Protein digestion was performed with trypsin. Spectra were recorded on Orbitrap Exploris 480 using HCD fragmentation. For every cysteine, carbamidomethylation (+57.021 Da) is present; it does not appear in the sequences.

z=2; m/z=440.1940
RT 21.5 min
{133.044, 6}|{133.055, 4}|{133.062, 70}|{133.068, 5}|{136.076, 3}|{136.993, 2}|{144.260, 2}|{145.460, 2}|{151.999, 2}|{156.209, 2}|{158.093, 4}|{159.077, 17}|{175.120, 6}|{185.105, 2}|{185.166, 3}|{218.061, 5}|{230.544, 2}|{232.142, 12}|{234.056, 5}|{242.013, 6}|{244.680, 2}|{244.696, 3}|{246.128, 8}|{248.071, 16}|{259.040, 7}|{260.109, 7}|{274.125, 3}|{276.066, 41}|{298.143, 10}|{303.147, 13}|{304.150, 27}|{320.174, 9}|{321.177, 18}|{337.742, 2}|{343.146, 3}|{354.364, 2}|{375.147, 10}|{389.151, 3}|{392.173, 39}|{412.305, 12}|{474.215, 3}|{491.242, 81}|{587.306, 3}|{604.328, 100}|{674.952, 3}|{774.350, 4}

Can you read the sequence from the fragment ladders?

Precursor record: m/z 440.1940 | charge 2+ | neutral mass 878.373 Da.

Take water plus a proton (19.018) as the start and read the y series from the C-terminus:
y1 175.120: +156.102 = R
y2 232.142: +57.022 = G
y3 392.173: +160.031 = C(+57.02)
y4 491.242: +99.069 = V
y5 604.328: +113.086 = L/I
From the last y ion up to MH+: 275.05 = a mass that would fit C(+57.02) + D

b-ion ladder, read starting at the N-terminus, from a single proton (1.007):
b2 276.066: +275.059 = a mass that would fit C(+57.02) + D
b3 389.151: +113.085 = L/I

Combined: <gap 275.059>LVCGR. These steps give only the mass of each gap. Leu and Ile weigh the same, so both are written L.

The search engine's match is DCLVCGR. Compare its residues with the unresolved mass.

DC[Carbamidomethyl] weighs 275.058, for the gap of 275.059.
Calculated mass 878.374 Da; observed 878.373 Da.

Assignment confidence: firm, 99%
What each peak is: 133.044 C(cam) immonium | 158.093 y1-NH3 | 175.120 y1 | 218.061 internal CG | 232.142 y2 | 246.128 internal CL-CO | 248.071 a2 | 260.109 internal VC | 274.125 internal CL | 276.066 b2 | 375.147 y3-NH3 | 389.151 b3 | 392.173 y3 | 474.215 y4-NH3 | 491.242 y4 | 587.306 y5-NH3 | 604.328 y5